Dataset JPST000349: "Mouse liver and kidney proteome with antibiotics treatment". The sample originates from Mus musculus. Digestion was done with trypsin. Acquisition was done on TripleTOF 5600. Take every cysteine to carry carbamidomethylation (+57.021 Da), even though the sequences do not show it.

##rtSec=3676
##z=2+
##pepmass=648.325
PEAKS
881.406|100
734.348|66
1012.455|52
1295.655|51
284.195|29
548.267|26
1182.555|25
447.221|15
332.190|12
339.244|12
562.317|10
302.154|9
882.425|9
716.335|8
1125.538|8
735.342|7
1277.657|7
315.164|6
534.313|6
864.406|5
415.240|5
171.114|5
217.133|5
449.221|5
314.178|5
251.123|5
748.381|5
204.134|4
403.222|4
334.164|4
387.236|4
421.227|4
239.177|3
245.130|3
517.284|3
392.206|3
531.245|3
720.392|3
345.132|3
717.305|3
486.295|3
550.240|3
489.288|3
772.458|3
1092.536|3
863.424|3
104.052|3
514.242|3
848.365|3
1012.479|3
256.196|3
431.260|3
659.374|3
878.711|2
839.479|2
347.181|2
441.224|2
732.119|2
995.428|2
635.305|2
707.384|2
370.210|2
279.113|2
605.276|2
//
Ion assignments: Imm-M (104.052), b2 (171.114), y2 (204.134), int(LM) (245.130), int(MF-CO) (251.123), int(MF) (279.113), b3 (284.195), int(GLM) (302.154), y3-NH3 (315.164), y3 (332.190), b4 (415.240), y4 (447.221), int(GLMF) (449.221), y5-NH3 (531.245), a5 (534.313), y5 (548.267), b5 (562.317), y6-H2O (716.335), a6 (720.392), y6 (734.348), b6 (748.381), y7-NH3 (864.406), y7 (881.406), y8-NH3 (995.428), y8 (1012.455), b9 (1092.536), y9 (1125.538), y10 (1182.555)
Possible sequences:
1) LGLMFWTDQGK: 99%
Elemental formula: C60H90N14O16S | Cleavages seen: 9 of 10 | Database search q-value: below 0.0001 | From protein: Low-density lipoprotein receptor-related protein 2 (Lrp2, A2ARV4) | Location: 4198-4208 | Taxon: Mus musculus | Order not shown by the fragments: G10-K11